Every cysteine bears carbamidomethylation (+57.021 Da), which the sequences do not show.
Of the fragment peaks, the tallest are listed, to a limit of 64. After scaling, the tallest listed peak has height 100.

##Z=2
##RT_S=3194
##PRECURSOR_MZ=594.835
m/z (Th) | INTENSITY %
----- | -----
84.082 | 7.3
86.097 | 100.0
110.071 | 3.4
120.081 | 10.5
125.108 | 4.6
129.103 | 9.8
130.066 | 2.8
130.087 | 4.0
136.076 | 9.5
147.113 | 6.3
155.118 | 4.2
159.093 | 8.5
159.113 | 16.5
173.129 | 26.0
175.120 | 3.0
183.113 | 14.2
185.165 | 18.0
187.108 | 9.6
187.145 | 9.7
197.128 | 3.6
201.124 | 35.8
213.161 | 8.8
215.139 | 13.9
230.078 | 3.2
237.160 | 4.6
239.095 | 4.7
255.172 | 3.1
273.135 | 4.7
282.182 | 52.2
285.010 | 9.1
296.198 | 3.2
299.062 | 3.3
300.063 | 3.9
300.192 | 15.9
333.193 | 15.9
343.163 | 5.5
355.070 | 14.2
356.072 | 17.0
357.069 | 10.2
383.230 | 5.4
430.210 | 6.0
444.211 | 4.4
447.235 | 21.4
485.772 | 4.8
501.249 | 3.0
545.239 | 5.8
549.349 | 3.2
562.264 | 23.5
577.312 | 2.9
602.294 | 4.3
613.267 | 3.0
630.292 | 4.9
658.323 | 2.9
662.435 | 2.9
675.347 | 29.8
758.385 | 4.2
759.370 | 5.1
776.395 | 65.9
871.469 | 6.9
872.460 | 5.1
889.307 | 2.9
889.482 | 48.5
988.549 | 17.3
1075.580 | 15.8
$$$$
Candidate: LSVLTLDNWK
Reliability: near certain
Mods: none
Monoisotopic mass: 1187.6550 Da
Protein match: Peptidyl-tRNA hydrolase (FUG_LOCUS356005, A0A2H3FKL1)
Location: 62-71
Species: Gibberella zeae
Neutral mass: 1187.655 Da
Residues whose order the peaks leave open: none
Explained peaks:
84.082: imm(K-NH3)
86.097: imm(L/I)
129.103: y1-H2O
130.087: y1-NH3
147.113: y1
159.093: imm(W)
159.113: SV-CO internal
173.129: a2
183.113: b2-H2O
185.165: VL-CO internal
187.108: SV internal
187.145: LT-CO internal
197.128: LT-H2O internal
201.124: b2
213.161: VL internal
215.139: LT internal
230.078: DN internal
282.182: b3-H2O
300.192: b3
333.193: y2
343.163: LDN internal
430.210: y3-NH3
444.211: TLDN internal
447.235: y3
485.772: y8-H2O++
545.239: y4-NH3
562.264: y4
658.323: y5-NH3
675.347: y5
758.385: y6-H2O
759.370: y6-NH3
776.395: y6
871.469: y7-H2O
872.460: y7-NH3
889.482: y7
988.549: y8
1075.580: y9

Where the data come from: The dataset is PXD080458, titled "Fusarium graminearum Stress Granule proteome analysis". The sample analysed here came from Fusarium graminearum. Conditions of this sample: extract: stress granule-enriched fraction. The enzyme used for digestion was trypsin. Acquisition was done on Q Exactive.